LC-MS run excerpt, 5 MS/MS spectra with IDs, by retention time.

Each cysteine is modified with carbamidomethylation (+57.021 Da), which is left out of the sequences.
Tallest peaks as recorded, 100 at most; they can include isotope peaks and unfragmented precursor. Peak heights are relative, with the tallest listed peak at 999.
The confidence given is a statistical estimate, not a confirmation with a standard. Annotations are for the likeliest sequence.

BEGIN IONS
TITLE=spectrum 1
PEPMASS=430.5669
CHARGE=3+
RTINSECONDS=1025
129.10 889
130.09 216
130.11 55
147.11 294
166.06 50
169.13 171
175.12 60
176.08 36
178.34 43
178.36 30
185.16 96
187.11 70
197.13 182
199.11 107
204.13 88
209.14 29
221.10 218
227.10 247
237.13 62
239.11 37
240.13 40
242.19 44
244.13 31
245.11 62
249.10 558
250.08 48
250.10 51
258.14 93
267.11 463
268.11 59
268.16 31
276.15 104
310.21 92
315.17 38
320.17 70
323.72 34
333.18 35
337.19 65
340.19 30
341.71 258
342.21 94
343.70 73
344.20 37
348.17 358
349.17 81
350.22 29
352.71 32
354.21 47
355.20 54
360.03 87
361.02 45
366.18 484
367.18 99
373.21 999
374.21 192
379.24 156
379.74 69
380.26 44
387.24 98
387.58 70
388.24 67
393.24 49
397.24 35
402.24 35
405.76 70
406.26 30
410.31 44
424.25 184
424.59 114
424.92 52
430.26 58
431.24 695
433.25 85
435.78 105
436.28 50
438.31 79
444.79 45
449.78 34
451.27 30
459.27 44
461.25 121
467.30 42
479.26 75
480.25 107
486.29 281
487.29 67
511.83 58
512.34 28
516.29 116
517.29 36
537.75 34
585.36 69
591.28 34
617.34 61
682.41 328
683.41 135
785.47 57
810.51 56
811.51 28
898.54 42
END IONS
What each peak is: 147.11 = y1 +K, 204.13 = y2 +G, 333.18 = y3 +E, 480.25 = y4 +F, 354.21 = b4, 467.30 = b5 +L, 479.26 = b9 2+, 129.10 = y1-H2O, 130.09 = y1-NH3, 187.11 = y2-NH3, 315.17 = y3-H2O, 591.28 = y5-NH3, 337.19 = b4-NH3, 130.11 = y1-H2O isotope
Candidate: KAPGLNTQFEGK (90%)
Mass error: +1.0 ppm; Explained intensity: 17%; Bonds covered: 6 of 11; Measured neutral mass: 1288.679 Da
Probable second peptide in the scan: EHVIKPVIPEK, charge 3, m/z 430.26; its peaks: 267.11 = b2, 276.15 = y2, 366.18 = b3, 373.21 = y3, 486.29 = y4, 585.36 = y5, 682.41 = y6, 810.51 = y7

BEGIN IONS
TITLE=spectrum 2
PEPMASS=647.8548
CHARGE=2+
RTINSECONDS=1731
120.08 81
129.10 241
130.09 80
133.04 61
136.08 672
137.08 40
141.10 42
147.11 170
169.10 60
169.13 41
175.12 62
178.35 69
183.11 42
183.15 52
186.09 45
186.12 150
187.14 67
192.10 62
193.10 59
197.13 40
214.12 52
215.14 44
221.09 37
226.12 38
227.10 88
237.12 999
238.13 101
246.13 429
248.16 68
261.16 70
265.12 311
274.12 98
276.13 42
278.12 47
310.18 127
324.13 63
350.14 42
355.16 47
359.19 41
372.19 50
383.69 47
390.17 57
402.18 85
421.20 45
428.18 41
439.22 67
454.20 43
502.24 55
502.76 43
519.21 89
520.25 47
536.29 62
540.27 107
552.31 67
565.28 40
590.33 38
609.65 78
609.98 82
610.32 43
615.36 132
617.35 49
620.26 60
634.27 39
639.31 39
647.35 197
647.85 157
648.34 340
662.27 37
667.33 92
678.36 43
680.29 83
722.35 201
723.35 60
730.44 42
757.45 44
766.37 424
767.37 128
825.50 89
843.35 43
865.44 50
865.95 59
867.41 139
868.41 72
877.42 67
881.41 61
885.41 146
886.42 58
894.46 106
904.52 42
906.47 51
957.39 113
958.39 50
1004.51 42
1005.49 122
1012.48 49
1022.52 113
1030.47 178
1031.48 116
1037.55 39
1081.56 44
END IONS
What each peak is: 147.11 = y1 +K, 617.35 = y5, 730.44 = y6 +L, 186.09 = b2 +GQ, 565.28 = b5 +EHL, 678.36 = b6 +L, 906.47 = b8 +VE, 129.10 = y1-H2O, 130.09 = y1-NH3, 825.50 = y7-H2O, 647.85 = parent 2+
Candidate: GQEHLLVELEK (90%)
Mass error: +1.7 ppm; Explained intensity: 10%; Bonds covered: 5 of 10; Measured neutral mass: 1293.695 Da
Probable second peptide in the scan: EGHPVCYNVYGEFQNK, charge 3, m/z 647.62; its peaks: 261.16 = y2, 324.13 = b3, 536.29 = y4, 680.29 = b6, 722.35 = y6, 843.35 = b7, 885.41 = y7, 957.39 = b8

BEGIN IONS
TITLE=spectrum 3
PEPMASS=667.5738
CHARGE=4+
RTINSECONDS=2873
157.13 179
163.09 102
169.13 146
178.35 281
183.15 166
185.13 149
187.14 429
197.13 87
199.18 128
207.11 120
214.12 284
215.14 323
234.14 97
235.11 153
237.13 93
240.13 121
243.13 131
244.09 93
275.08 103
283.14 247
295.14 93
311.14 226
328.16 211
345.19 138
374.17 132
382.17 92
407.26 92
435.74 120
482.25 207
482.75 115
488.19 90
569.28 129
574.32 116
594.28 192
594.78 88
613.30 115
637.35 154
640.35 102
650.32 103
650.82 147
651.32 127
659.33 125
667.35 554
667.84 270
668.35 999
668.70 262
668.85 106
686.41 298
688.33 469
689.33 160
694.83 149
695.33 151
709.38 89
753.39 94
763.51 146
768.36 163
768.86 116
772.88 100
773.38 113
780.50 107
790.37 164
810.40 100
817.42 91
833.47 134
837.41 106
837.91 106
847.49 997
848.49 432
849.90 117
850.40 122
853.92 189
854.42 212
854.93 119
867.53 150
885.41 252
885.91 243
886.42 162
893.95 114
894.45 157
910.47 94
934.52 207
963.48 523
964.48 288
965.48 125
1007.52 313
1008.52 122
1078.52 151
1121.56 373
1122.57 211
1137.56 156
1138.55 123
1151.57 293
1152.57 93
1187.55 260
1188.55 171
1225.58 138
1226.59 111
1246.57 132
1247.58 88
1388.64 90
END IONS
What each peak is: 963.48 = y8, 482.25 = y8 2+, 1078.52 = y9 +D, 1225.58 = y10 +F, 613.30 = y10 2+, 1388.64 = y11 +Y, 694.83 = y11 2+, 768.36 = y12 2+ +F, 849.90 = y13 2+ +Y, 885.41 = y14 2+ +A, 688.33 = b7, 1187.55 = b21-H2O 2+, 482.75 = y8 2+ isotope, 689.33 = b7 isotope, 695.33 = y11 2+ isotope, 768.86 = y12 2+ isotope, 850.40 = y13 2+ isotope, 885.91 = y14 2+ isotope, 886.42 = y14 2+ 2nd isotope, 964.48 = y8 isotope, 965.48 = y8 2nd isotope, 1226.59 = y10 isotope
Candidate: VKDSSGNPIAYFYFDPYSRPSEK (90%)
Mass error: +0.3 ppm; Explained intensity: 23%; Bonds covered: 8 of 22; Measured neutral mass: 2666.266 Da

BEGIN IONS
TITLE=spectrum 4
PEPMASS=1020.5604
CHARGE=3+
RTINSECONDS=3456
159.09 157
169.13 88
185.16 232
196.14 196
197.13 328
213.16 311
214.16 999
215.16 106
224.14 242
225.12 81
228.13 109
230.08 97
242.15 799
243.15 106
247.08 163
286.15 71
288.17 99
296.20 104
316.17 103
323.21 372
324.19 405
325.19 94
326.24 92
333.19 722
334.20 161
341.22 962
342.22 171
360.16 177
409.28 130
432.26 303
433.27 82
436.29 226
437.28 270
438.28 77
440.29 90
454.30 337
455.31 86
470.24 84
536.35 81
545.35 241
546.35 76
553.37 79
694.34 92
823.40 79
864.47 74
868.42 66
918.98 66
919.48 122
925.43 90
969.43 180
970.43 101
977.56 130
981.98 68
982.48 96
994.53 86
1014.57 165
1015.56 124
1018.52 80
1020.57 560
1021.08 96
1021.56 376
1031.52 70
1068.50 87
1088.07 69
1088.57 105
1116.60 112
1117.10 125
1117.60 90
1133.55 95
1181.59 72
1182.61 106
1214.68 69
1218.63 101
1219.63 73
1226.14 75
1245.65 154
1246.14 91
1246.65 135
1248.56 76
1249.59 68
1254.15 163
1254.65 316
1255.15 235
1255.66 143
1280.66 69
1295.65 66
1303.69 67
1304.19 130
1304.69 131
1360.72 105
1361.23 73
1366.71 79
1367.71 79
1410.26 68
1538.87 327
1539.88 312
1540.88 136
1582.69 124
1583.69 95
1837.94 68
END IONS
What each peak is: 333.19 = y2 +WK, 432.26 = y3 +V, 545.35 = y4 +L, 1014.57 = y9, 1214.68 = y11 +SI, 1538.87 = y14 +PLN, 1116.60 = y21 2+, 1254.15 = y24 2+ +GSM, 1303.69 = y25 2+ +V, 242.15 = b2 +QI, 341.22 = b3 +V, 454.30 = b4 +L, 553.37 = b5 +V, 316.17 = y2-NH3, 1245.65 = y24-NH3 2+, 224.14 = b2-H2O, 225.12 = b2-NH3, 323.21 = b3-H2O, 324.19 = b3-NH3, 436.29 = b4-H2O, 437.28 = b4-NH3, 536.35 = b5-NH3, 1366.71 = b14-H2O, 214.16 = a2, 185.16 = int. IV-CO, 213.16 = int. IV, 228.13 = int. NI, 286.15 = int. VW, 326.24 = int. IVL, 440.29 = int. NILV, 159.09 = imm. W, 215.16 = a2 isotope, 243.15 = b2 isotope, 325.19 = b3-NH3 isotope, 334.20 = y2 isotope, 342.22 = b3 isotope, 433.27 = y3 isotope, 438.28 = b4-NH3 isotope, 455.31 = b4 isotope, 546.35 = y4 isotope, 1117.10 = y21 2+ isotope, 1117.60 = y21 2+ 2nd isotope, 1246.14 = y24-NH3 2+ isotope, 1246.65 = y24-NH3 2+ 2nd isotope, 1254.65 = y24 2+ isotope, 1255.15 = y24 2+ 2nd isotope, 1255.66 = y24 2+ 3rd isotope, 1304.19 = y25 2+ isotope, 1304.69 = y25 2+ 2nd isotope, 1367.71 = b14-H2O isotope, 1539.88 = y14 isotope, 1540.88 = y14 2nd isotope
Candidate: QIVLVGSMGGTNINHPLNSIGNANILVWK (90%)
Mass error: +6.8 ppm; Explained intensity: 67%; Bonds covered: 11 of 28; Measured neutral mass: 3058.659 Da

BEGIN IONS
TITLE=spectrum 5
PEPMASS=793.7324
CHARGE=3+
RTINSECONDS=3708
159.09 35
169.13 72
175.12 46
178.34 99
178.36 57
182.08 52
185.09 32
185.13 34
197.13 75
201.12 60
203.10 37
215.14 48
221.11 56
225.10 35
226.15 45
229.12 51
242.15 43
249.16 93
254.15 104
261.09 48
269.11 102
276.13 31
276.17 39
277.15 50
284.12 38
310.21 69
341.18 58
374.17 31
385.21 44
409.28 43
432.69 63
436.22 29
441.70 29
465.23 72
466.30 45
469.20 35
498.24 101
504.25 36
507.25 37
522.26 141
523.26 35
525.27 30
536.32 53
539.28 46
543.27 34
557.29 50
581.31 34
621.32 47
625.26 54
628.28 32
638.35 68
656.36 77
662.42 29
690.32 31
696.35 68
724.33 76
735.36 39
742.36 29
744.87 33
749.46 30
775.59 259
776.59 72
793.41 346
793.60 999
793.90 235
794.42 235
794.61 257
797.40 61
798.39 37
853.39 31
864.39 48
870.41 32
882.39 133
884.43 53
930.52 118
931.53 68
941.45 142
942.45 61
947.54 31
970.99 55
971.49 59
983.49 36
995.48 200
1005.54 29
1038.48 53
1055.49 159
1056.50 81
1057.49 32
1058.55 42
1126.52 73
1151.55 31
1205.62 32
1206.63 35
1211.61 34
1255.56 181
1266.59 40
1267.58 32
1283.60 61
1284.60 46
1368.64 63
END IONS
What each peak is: 175.12 = y1 +R, 276.17 = y2 +T, 536.32 = y4 +FL, 696.35 = y5 +C, 797.40 = y6 +T, 884.43 = y7 +S, 941.45 = y8 +G, 1055.49 = y9 +N, 1283.60 = y11 +DI, 277.15 = b2 +LY, 742.36 = b6, 870.41 = b7 +Q, 983.49 = b8 +I, 1211.61 = b10 +LD, 1038.48 = y9-NH3, 1151.55 = y10-NH3, 1266.59 = y11-NH3, 853.39 = b7-NH3, 249.16 = a2, 942.45 = y8 isotope, 1056.50 = y9 isotope, 1057.49 = y9 2nd isotope, 1267.58 = y11-NH3 isotope, 1284.60 = y11 isotope
Candidate: LYFGNFQILDINGSTCFLTR (99%)
Mass error: +1.0 ppm; Explained intensity: 18%; Bonds covered: 14 of 19; Measured neutral mass: 2378.175 Da

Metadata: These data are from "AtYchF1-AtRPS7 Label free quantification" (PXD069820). The sample derives from Arabidopsis thaliana. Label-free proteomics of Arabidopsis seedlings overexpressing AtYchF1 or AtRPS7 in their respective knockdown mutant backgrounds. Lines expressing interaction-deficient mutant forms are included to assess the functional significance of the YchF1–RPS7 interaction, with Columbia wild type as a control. Total protein from 11-day-old whole seedlings, chloroform-methanol precipitation, urea lysis, DTT/iodoacetamide, overnight tryptic digestion, C18 desalting; label-free LC-MS/MS on an Orbitrap Fusion Lumos. The sample: material: whole seedlings; time: 11 days old. Digestion: trypsin. The instrument in this experiment was Orbitrap Fusion Lumos; ions were fragmented by HCD.